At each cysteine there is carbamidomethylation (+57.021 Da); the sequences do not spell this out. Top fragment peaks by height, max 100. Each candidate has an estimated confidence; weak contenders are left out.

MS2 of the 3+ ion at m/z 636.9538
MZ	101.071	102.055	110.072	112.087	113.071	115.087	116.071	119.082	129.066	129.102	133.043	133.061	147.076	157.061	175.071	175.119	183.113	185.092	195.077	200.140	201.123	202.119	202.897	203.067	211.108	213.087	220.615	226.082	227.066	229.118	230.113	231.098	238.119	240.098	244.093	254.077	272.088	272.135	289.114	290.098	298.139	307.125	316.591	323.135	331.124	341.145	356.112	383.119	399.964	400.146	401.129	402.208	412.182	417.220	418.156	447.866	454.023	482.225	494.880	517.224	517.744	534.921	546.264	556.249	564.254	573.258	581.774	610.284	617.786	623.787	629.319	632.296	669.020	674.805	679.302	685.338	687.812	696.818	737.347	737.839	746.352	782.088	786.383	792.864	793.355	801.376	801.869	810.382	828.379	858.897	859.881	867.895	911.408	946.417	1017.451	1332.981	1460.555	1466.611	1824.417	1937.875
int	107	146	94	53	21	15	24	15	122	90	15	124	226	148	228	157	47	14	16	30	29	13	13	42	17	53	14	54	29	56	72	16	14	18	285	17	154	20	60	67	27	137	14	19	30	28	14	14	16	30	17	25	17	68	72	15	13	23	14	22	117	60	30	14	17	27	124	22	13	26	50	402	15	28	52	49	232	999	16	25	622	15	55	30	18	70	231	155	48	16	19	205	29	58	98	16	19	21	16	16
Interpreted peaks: 175.119 y1 +R, 417.220 y3 +QN, 546.264 y4 +E, 402.208 y6(2+) +TR, 482.225 y7(2+) +C, 517.744 y8(2+) +A, 581.774 y9(2+) +Q, 632.296 y10(2+) +T, 696.818 y11(2+) +E, 746.352 y12(2+) +V, 810.382 y13(2+) +Q, 867.895 y14(2+) +D, 911.408 y15(2+) +S, 175.071 b2 +SS, 290.098 b3 +D, 418.156 b4 +Q, 517.224 b5 +V, 946.417 b9, 272.135 y2-17, 685.338 y5-17, 786.383 y6-17, 1017.451 y8-17, 573.258 y9-17(2+), 623.787 y10-17(2+), 687.812 y11-18(2+), 737.347 y12-18(2+), 737.839 y12-17(2+), 801.376 y13-18(2+), 801.869 y13-17(2+), 858.897 y14-18(2+), 157.061 b2-18, 272.088 b3-18, 400.146 b4-18, 401.129 b4-17, 147.076 a2, 201.123 internal-VE-28, 202.119 internal-TQ-28, 203.067 internal-SD, 211.108 internal-VE-18, 213.087 internal-ET-18, 229.118 internal-VE, 230.113 internal-TQ, 231.098 internal-ET, 244.093 internal-DQ, 331.124 internal-SDQ, 101.071 imm Q, 102.055 imm E, 112.087 imm R-17, 133.043 imm C(cam)
Best hit: SSDQVETQACTREQNR (0.99)
Mods: only the fixed ones; Formula: C72H121N27O32S; Monoisotopic mass: 1907.8392 Da; Mass error: +0.2 ppm; Bonds covered: 13 of 15; Taxon: Homo sapiens; Measured neutral mass: 1907.840 Da

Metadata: The sample under study is from Homo sapiens. How were the ions fragmented? By HCD.